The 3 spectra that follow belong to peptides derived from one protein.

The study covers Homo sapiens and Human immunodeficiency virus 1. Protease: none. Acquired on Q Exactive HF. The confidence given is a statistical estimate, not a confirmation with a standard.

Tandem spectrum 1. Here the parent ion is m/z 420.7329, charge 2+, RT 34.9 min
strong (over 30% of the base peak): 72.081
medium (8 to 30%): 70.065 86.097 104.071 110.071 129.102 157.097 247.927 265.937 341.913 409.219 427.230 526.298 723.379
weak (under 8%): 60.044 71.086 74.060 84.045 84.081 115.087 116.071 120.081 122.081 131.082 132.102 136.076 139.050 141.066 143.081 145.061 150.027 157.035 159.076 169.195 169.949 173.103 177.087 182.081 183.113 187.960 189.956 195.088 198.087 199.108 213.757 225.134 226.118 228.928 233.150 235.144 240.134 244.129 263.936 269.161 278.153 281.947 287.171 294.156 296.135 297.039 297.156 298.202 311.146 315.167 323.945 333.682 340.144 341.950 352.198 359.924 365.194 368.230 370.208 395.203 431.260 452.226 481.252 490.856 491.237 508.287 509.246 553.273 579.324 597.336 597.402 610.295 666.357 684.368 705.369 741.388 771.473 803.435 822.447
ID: VGSAVGHTL 99%
Fragment annotation: imm. V at 72.081, imm. L/I at 86.097, b2 at 157.097, a2 at 129.102, y5 at 526.298, imm. H at 110.071, y4 at 427.230, y8-H2O at 723.379, y4-H2O at 409.219, b3 at 244.129, internal-SA at 159.076, imm. S at 60.044, y8 at 741.388, y5-H2O at 508.287, internal-GH at 195.088, internal-SA-CO at 131.082, y6 at 597.336, y3-H2O at 352.198, b3-H2O at 226.118, b4-H2O at 297.156, y7 at 684.368, b4 at 315.167, imm. T at 74.060, y7-H2O^2 at 333.682, y2 at 233.150, internal-VGHT at 395.203, internal-VGH at 294.156, y3 at 370.208, internal-SA-H2O at 141.066, y1 at 132.102, internal-GS at 145.061, internal-GHT at 296.135, y6-H2O at 579.324, y7-H2O at 666.357, a4 at 287.171, internal-AVGH at 365.194

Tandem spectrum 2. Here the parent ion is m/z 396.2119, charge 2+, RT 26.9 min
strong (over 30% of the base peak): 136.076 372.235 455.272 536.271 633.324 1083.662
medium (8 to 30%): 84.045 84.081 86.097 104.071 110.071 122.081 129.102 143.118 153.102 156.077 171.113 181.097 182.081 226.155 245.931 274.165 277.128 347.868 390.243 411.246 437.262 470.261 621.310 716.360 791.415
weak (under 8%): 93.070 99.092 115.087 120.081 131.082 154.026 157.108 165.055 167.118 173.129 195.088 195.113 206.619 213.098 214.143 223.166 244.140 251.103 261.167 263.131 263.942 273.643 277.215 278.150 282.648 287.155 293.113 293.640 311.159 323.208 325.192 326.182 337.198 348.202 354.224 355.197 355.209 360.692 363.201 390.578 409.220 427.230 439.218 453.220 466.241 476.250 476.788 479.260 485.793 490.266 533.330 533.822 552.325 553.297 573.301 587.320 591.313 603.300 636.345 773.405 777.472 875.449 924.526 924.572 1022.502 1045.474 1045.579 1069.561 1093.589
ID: AVGHTLGH 99%
Fragment annotation: imm. H at 110.071, a2 at 143.118, y1 at 156.077, b2-H2O at 153.102, p at 791.415, imm. L/I at 86.097, y6 at 621.310, b2 at 171.113, y6-H2O at 603.300, y6^2 at 311.159, y4 at 427.230, y2 at 213.098, b5 at 466.241, y2-H2O at 195.088, y5^2 at 282.648, y7^2 at 360.692, y3 at 326.182, y4-H2O at 409.220, b7 at 636.345, y5-H2O^2 at 273.643

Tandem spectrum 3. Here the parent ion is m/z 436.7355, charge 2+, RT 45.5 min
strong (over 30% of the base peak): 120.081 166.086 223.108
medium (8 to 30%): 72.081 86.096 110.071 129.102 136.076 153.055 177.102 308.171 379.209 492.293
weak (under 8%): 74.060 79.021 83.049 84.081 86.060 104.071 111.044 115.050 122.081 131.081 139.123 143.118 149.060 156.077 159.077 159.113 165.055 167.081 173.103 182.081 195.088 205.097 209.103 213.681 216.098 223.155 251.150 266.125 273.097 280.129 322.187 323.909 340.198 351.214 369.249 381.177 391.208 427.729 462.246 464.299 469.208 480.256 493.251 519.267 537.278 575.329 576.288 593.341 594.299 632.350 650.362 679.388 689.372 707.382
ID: LGHAITGGF 99%
Fragment annotation: imm. F at 120.081, y1 at 166.086, y2 at 223.108, imm. L/I at 86.096, b4 at 379.209, imm. H at 110.071, b5 at 492.293, b3 at 308.171, b8 at 707.382, internal-TGG at 216.098, y3 at 280.129, imm. T at 74.060, internal-GHA at 266.125, internal-TG at 159.077, y4 at 381.177, a4 at 351.214, a5 at 464.299, b6 at 593.341, b7 at 650.362, internal-HA at 209.103, b6-H2O at 575.329, internal-TG-CO at 131.081, a8 at 679.388, y2-H2O at 205.097, internal-GG at 115.050, b7-H2O at 632.350, internal-HAI at 322.187, a2 at 143.118, b8-H2O at 689.372, internal-GH at 195.088, p-H2O^2 at 427.729

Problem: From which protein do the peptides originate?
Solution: Coiled-coil-helix-coiled-coil-helix domain-containing protein 2 (CHCHD2, Q9Y6H1, Homo sapiens).

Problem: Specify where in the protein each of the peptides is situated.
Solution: VGSAVGHTL (68-76), AVGHTLGH (71-78), LGHAITGGF (76-84).

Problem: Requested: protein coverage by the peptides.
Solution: Of 151 residues, they cover 17 (11%).